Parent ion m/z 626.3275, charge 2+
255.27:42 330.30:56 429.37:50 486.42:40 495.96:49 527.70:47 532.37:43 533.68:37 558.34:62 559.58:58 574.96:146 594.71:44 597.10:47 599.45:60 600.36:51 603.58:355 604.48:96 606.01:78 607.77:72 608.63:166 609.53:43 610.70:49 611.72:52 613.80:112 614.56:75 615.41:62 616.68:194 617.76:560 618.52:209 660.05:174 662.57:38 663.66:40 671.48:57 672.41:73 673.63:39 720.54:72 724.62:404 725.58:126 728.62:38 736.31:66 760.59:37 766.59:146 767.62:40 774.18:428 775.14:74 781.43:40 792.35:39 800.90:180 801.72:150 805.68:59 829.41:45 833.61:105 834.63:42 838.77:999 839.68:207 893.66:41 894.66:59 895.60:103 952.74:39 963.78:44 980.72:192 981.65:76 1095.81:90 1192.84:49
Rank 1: RAEEAYIFPR
Match probability: 90%
Close rivals: n/a
PTMs: none; Chemical formula: C57H86N16O16; Theoretical neutral mass: 1250.6408 Da; Intensity explained: 21%; Cleavages seen: 6 of 9; Observed mass: 1250.640 Da; Order taken from the database: A2-E3, A5-Y6, P9-R10
Fragment assignments: 255.27 y2-NH3, 486.42 b4, 532.37 y4, 617.76 parent-H2O++, 720.54 b6, 766.59 y6, 767.62 y6 M+1, 833.61 b7, 834.63 b7 M+1, 895.60 y7, 980.72 b8, 981.65 b8 M+1, 1095.81 y9

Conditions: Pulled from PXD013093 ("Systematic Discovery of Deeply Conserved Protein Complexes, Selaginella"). The sample was obtained from Selaginella moellendorffii. Sample conditions: run type: fraction series; material: green tissue; extract: native protein extract, size exclusion chromatography; fraction: SEC fraction 06. Digestion of the proteins employed trypsin. Data were collected on Orbitrap Fusion Lumos. Fragment tolerance: 0.5 m/z.